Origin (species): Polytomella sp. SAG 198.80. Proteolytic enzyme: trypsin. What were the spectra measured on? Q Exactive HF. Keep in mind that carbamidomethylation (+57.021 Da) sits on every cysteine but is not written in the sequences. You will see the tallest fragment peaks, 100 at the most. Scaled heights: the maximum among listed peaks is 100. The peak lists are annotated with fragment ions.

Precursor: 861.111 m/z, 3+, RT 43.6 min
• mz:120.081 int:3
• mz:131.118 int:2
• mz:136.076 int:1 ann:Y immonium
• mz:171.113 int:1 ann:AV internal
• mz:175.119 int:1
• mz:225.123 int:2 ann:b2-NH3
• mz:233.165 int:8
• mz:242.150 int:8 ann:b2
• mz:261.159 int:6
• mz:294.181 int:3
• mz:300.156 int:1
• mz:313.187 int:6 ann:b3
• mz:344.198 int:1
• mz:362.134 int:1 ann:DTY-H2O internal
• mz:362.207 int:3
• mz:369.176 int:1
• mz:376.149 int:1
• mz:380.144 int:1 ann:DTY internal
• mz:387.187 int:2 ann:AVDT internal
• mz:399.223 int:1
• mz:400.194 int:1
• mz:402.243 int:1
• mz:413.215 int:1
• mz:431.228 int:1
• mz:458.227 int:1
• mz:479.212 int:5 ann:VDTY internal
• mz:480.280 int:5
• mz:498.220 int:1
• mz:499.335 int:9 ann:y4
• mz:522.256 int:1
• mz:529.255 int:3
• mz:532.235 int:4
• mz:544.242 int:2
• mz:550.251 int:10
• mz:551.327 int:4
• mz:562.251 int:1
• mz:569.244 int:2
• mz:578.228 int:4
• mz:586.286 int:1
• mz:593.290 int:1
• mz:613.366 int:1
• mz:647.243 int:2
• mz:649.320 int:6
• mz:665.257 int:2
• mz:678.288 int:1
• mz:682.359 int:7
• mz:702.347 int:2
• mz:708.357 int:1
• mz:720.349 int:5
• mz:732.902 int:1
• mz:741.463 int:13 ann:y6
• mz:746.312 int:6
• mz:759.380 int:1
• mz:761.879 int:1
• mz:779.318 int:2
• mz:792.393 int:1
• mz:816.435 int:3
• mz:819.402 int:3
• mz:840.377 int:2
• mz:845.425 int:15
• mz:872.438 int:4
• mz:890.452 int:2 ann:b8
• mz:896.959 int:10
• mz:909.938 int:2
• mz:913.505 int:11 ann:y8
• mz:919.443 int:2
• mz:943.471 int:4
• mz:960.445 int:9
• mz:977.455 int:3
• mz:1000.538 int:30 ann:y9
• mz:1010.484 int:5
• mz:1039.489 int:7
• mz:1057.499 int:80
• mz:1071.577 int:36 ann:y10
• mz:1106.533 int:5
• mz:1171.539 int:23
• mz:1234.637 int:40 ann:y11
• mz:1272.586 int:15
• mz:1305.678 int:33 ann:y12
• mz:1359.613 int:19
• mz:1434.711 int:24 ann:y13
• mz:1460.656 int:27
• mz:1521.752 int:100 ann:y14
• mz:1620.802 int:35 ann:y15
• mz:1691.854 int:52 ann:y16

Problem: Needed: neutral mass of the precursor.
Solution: Result 2580.311 Da; calc: (m/z − 1.00728) × 3.

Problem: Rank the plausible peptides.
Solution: LQAVDTYVAVSEAYASGDLEPVRK
Confidence: firm

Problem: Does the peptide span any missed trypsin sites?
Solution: The number of missed sites is 1: after R23.

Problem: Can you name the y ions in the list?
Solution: y4, y6, y8, y9, y10, y11, y12, y13, y14, y15 and y16.

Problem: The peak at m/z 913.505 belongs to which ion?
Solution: Assignment for m/z 913.505: y8, i.e. the last 8 residues (GDLEPVRK), charge 1+.

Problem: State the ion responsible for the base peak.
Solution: m/z 1521.752 = y14; the last 14 residues (SEAYASGDLEPVRK), charge 1+.